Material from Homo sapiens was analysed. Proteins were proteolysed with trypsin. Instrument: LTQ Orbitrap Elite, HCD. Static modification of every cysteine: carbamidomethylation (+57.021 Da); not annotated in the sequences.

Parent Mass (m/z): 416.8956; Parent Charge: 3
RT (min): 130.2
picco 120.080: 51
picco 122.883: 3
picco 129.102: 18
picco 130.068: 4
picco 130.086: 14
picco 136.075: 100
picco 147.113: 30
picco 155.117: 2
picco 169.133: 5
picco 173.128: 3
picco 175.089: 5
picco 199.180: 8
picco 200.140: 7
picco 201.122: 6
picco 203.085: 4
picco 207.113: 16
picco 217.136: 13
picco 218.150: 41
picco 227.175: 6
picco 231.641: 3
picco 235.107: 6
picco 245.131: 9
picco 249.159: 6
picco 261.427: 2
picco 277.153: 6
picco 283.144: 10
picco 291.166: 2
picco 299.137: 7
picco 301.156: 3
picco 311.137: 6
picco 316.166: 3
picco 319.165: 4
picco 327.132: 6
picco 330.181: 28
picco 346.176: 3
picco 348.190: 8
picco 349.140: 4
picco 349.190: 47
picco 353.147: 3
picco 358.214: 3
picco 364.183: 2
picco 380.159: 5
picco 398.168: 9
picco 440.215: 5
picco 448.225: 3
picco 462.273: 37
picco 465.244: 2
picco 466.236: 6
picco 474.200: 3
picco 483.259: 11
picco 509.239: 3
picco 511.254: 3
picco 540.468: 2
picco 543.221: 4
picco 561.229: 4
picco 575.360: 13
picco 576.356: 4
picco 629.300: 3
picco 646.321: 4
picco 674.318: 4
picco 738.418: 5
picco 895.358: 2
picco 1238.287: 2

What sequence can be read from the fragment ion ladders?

Precursor record: m/z 416.8956 | charge 3+ | neutral mass 1247.665 Da.

y series, read from the C-terminus, starting from water plus a proton (19.018):
y1 147.113: +128.095 = K
y2 218.150: +71.037 = A
y3 349.190: +131.040 = M
y4 462.273: +113.083 = L/I
y5 575.360: +113.087 = L/I
y6 738.418: +163.058 = Y
MH+ exceeds the last y ion by 510.25, corresponding to a gap of unknown composition

b ions, from the N-terminus, starting at a proton (1.007):
b2 201.122: +200.115 = maybe L/I + S, or T + V; order not shown
b3 348.190: +147.068 = F
b4 511.254: +163.064 = Y
b5 674.318: +163.064 = Y

These singly charged ions give only part of the sequence: <gap 200.115>FYYLLMAK. I and L are not distinguished.

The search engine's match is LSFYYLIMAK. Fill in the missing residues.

LS accounts for the 200.115 gap (calc. 200.116).
The whole peptide comes to 1247.662 Da, against 1247.665 measured.

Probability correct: 0.99
Ions assigned:
120.080  imm(F)
129.102  y1-H2O
130.086  y1-NH3
136.075  imm(Y)
147.113  y1
173.128  a2
175.089  internal-MA-CO
199.180  internal-LI-CO
200.140  y2-H2O
201.122  b2
203.085  internal-MA
207.113  internal-SF-CO
217.136  internal-IM-CO
218.150  y2
227.175  internal-LI
231.641  y4++
235.107  internal-SF
245.131  internal-IM
249.159  internal-YL-CO
277.153  internal-YL
283.144  internal-FY-CO
299.137  internal-YY-CO
311.137  internal-FY
316.166  internal-IMA
327.132  internal-YY
330.181  b3-H2O
348.190  b3
349.190  y3
358.214  internal-LIM
380.159  internal-SFY-H2O
398.168  internal-SFY
440.215  internal-YYL
462.273  y4
474.200  internal-FYY
483.259  a4
511.254  b4
575.360  y5
646.321  a5
674.318  b5
738.418  y6